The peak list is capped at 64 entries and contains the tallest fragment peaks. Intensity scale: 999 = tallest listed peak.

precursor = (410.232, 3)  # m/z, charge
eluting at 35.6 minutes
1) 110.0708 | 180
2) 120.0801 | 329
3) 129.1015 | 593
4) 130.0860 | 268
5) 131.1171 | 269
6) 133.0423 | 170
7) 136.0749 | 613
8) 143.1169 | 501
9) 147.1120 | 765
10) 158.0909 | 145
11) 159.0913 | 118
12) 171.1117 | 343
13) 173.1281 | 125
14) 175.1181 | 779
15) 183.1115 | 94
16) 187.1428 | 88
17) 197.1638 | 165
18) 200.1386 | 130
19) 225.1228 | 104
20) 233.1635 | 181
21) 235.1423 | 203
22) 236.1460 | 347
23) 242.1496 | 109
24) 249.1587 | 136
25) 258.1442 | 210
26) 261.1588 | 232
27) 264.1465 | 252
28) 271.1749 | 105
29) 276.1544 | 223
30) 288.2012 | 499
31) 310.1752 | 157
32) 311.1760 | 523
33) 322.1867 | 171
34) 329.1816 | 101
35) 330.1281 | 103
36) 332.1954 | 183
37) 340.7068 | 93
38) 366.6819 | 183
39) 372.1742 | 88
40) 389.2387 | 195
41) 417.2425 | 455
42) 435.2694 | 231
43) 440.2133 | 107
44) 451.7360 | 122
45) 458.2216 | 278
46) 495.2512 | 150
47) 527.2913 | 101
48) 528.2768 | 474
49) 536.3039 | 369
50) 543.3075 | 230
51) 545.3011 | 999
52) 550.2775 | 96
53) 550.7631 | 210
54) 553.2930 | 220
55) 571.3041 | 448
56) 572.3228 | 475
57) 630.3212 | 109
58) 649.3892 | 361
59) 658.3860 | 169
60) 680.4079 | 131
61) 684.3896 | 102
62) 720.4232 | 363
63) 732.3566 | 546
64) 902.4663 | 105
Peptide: KAEELLQELR (confident)
Chemical formula: C53H93N15O18
Explained intensity: 35%
Bond coverage: 8 of 9
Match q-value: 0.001
From protein: Liprin-beta-2 (PPFIBP2, Q8ND30)
Position in protein: 204-213
Protein's organism: Homo sapiens
Order not shown by the fragments: K1-A2
Matched peaks:
1) 110.0708 | 180 <?>
2) 120.0801 | 329 <?>
3) 129.1015 | 593 <?>
4) 130.0860 | 268 <?>
5) 131.1171 | 269 <?>
6) 133.0423 | 170 <?>
7) 136.0749 | 613 <?>
8) 143.1169 | 501 <?>
9) 147.1120 | 765 <?>
10) 158.0909 | 145 <y1-NH3>
11) 159.0913 | 118 <?>
12) 171.1117 | 343 <?>
13) 173.1281 | 125 <?>
14) 175.1181 | 779 <y1>
15) 183.1115 | 94 <b2-NH3>
16) 187.1428 | 88 <?>
17) 197.1638 | 165 <?>
18) 200.1386 | 130 <b2>
19) 225.1228 | 104 <?>
20) 233.1635 | 181 <?>
21) 235.1423 | 203 <?>
22) 236.1460 | 347 <?>
23) 242.1496 | 109 <?>
24) 249.1587 | 136 <?>
25) 258.1442 | 210 <?>
26) 261.1588 | 232 <?>
27) 264.1465 | 252 <y4-H2O²⁺>
28) 271.1749 | 105 <y2-NH3>
29) 276.1544 | 223 <?>
30) 288.2012 | 499 <y2>
31) 310.1752 | 157 <?>
32) 311.1760 | 523 <?>
33) 322.1867 | 171 <?>
34) 329.1816 | 101 <b3>
35) 330.1281 | 103 <int. AEE>
36) 332.1954 | 183 <?>
37) 340.7068 | 93 <?>
38) 366.6819 | 183 <?>
39) 372.1742 | 88 <int. EEL>
40) 389.2387 | 195 <?>
41) 417.2425 | 455 <y3>
42) 435.2694 | 231 <?>
43) 440.2133 | 107 <b4-H2O>
44) 451.7360 | 122 <?>
45) 458.2216 | 278 <b4>
46) 495.2512 | 150 <?>
47) 527.2913 | 101 <y4-H2O>
48) 528.2768 | 474 <y4-NH3>
49) 536.3039 | 369 <?>
50) 543.3075 | 230 <a5>
51) 545.3011 | 999 <y4>
52) 550.2775 | 96 <?>
53) 550.7631 | 210 <?>
54) 553.2930 | 220 <b5-H2O>
55) 571.3041 | 448 <b5>
56) 572.3228 | 475 <?>
57) 630.3212 | 109 <?>
58) 649.3892 | 361 <?>
59) 658.3860 | 169 <y5>
60) 680.4079 | 131 <?>
61) 684.3896 | 102 <b6>
62) 720.4232 | 363 <?>
63) 732.3566 | 546 <?>
64) 902.4663 | 105 <?>

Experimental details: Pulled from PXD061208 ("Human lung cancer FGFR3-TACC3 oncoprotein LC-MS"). Biological source: Homo sapiens. enzyme=trypsin. The mass spectrometer used was Orbitrap Exploris 480, with HCD as the fragmentation method.